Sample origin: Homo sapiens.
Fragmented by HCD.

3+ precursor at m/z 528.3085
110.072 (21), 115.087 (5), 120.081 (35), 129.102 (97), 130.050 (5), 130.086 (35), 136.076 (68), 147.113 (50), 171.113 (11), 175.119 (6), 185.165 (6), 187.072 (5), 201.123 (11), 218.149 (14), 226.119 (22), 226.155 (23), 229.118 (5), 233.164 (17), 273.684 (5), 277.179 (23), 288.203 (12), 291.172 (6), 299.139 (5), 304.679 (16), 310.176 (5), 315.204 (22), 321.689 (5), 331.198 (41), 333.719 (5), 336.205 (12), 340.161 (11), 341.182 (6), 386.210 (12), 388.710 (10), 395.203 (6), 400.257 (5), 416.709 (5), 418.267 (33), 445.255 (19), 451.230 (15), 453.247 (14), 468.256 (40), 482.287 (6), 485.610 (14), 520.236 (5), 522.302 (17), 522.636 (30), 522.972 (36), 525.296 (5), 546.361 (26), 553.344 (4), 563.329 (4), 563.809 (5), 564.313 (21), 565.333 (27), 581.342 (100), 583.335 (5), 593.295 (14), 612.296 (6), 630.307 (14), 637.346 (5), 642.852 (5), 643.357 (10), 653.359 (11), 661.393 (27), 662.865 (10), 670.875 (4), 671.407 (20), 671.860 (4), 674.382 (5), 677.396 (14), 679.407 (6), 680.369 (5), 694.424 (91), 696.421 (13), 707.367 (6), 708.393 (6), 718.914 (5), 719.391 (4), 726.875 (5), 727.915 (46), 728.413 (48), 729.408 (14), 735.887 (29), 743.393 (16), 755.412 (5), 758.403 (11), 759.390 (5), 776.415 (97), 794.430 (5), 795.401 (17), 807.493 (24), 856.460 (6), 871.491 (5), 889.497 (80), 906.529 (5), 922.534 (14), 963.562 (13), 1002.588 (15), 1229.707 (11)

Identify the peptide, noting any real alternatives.
KPQNLLIDDKGTIK
How sure: confident, 99%

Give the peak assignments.
129.102 y1-H2O, 130.086 y1-NH3, 147.113 y1, 201.123 y4-NH3^2, 226.119 b4-NH3^2, 226.155 b2, 229.118 internal-ID, 273.684 y5^2, 291.172 b5^2, 331.198 y6^2, 336.205 b3-H2O, 340.161 internal-PQN, 388.710 y7^2, 400.257 y4-H2O, 418.267 y4, 445.255 y8^2, 451.230 b4-NH3, 453.247 internal-PQNL, 468.256 b4, 485.610 y13^3, 522.302 precursor-H2O^3, 522.636 precursor-NH3^3, 522.972 precursor-NH3^3+i, 546.361 y5, 553.344 a5, 563.329 b5-H2O, 564.313 b5-NH3, 581.342 b5, 583.335 b10^2, 653.359 b12-H2O^2, 661.393 y6, 670.875 y12-NH3^2, 677.396 b6-NH3, 694.424 b6, 718.914 b13^2, 719.391 y13-NH3^2, 727.915 y13^2, 728.413 y13^2+i, 758.403 y7-H2O, 759.390 y7-NH3, 776.415 y7, 871.491 y8-H2O, 889.497 y8, 922.534 b8, 1002.588 y9, 1229.707 y11